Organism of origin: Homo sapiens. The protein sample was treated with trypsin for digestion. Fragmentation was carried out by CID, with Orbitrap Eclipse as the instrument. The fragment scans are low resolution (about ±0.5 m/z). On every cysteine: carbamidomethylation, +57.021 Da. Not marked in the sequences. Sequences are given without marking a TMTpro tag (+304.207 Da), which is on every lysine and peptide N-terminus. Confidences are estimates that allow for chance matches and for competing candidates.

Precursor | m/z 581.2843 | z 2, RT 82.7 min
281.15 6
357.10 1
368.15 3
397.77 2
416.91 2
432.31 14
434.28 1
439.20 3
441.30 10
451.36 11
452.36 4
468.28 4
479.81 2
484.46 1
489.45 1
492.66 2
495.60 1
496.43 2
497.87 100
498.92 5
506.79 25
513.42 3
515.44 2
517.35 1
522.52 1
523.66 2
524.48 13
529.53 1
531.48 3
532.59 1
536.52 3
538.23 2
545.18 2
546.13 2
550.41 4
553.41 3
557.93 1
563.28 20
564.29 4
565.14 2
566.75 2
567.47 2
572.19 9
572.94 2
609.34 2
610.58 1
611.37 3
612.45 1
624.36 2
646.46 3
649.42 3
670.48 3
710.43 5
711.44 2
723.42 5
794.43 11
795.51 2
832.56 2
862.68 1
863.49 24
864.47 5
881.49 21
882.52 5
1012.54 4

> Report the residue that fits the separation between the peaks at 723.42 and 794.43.
The peaks are 71.01 apart, matching alanine (A) with residue mass 71.04.

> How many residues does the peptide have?
Number of residues: 8.

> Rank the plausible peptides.
GFDVASMM
Probability correct: 98%
Alternatives: none

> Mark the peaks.
281.15: y2, 368.15: y3, 439.20: y4, 723.42: b4, 794.43: b5, 881.49: b6, 1012.54: b7, 863.49: b6-H2O, 572.19: prec-H2O++, 795.51: b5 iso1, 864.47: b6-H2O iso1, 882.52: b6 iso1

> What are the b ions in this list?
b4, b5, b6 and b7.

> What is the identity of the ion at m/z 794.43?
m/z 794.43 is due to b5, that is, the first 5 residues (GFDVA), charge 1+.